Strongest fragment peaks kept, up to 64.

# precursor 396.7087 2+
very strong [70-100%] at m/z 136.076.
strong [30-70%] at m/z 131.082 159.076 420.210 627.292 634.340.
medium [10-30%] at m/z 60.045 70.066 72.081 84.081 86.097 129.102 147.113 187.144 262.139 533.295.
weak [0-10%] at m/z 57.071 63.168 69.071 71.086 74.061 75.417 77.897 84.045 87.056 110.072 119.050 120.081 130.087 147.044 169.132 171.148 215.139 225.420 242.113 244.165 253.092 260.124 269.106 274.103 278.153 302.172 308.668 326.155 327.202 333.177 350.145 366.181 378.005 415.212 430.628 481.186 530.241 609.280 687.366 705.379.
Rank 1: SATISADK
Probability: 99%
Other candidates: none in contention
Modified residues: none
Elemental formula: C32H57N9O14
Theoretical neutral mass: 791.4025 Da
Precursor mass error: +0.4 ppm
Share of listed intensity explained: 57%
Bond coverage: 7 of 7
Cleavage: one end was not made by the enzyme
Order not shown by the fragments: none
Peak identities: 131.082 is a2+; 420.210 is y4+; 159.076 is b2+; 634.340 is y6+; 147.113 is y1+; 129.102 is y1-H2O+; 187.144 is TI-CO internal; 60.045 is a1+; 84.081 is K-NH3 immonium; 86.097 is L/I immonium; 533.295 is y5+; 262.139 is y2+; 74.061 is T immonium; 215.139 is TI internal; 308.668 is y6-H2O++; 333.177 is y3+; 260.124 is b3+; 130.087 is y1-NH3+; 687.366 is y7-H2O+; 274.103 is SAD internal; 242.113 is b3-H2O+; 705.379 is y7+; 302.172 is TIS internal

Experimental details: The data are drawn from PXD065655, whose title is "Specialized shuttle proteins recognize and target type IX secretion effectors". Organism: Flavobacterium johnsoniae. Sample details: strain: CJ1827 (streptomycin-resistant derivative of ATCC 17061); material: cell lysate; medium: Casitone Yeast Extract (CYE); extract: anti-GFP co-immunoprecipitation after DSSO cross-linking. Proteolytic enzyme: trypsin. Measured on Q Exactive Plus. Where isotope peaks gave a fragment's charge, it was converted to its singly charged m/z.